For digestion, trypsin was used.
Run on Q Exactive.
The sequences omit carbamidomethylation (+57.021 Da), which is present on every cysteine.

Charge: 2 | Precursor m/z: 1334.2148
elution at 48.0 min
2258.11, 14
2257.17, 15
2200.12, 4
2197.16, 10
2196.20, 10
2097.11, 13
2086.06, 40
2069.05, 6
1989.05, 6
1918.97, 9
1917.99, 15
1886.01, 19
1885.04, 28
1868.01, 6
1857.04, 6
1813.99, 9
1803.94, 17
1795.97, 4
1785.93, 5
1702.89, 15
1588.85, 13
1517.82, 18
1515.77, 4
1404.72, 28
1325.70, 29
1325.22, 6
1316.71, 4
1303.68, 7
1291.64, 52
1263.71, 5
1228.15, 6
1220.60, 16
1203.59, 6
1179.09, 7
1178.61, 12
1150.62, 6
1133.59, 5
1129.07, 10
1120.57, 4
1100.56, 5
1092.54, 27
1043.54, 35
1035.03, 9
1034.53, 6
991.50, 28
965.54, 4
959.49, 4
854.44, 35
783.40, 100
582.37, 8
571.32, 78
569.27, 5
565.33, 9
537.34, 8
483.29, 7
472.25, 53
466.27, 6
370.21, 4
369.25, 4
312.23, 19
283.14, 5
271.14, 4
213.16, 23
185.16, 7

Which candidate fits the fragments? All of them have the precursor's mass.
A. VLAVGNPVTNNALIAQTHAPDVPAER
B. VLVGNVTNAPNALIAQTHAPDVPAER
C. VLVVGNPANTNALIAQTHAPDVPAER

Answer C: VLVVGNPANTNALIAQTHAPDVPAER. A count of matched b and y ions gives 23 for A, 28 for B and 32 for C.

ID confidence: 99%
Fragment matches: a2 = 185.16, b2 = 213.16, internal-VGN = 271.14, internal-NPA = 283.14, b3 = 312.23, internal-LVVG = 369.25, internal-VVGN = 370.21, y4 = 472.25, b6-NH3 = 565.33, internal-PANTNA = 569.27, y5 = 571.32, b6 = 582.37, y7 = 783.40, y8 = 854.44, y18++ = 959.49, b10 = 965.54, y9 = 991.50, y20-H2O++ = 1034.53, y20-NH3++ = 1035.03, y20++ = 1043.54, y10 = 1092.54, y21++ = 1100.56, y22-NH3++ = 1120.57, y22++ = 1129.07, b12-NH3 = 1133.59, b12 = 1150.62, y23++ = 1178.61, y11-NH3 = 1203.59, y11 = 1220.60, y24++ = 1228.15, b13 = 1263.71, y12 = 1291.64, precursor-H2O++ = 1325.22, precursor-NH3++ = 1325.70, y13 = 1404.72, y14 = 1517.82, y15 = 1588.85, y16 = 1702.89, y17-H2O = 1785.93, b18-H2O = 1795.97, y17 = 1803.94, b18 = 1813.99, a19 = 1857.04, b19-NH3 = 1868.01, b19 = 1885.04, y18 = 1917.99, y20-NH3 = 2069.05, y20 = 2086.06, b21 = 2097.11, b22 = 2196.20, y21 = 2200.12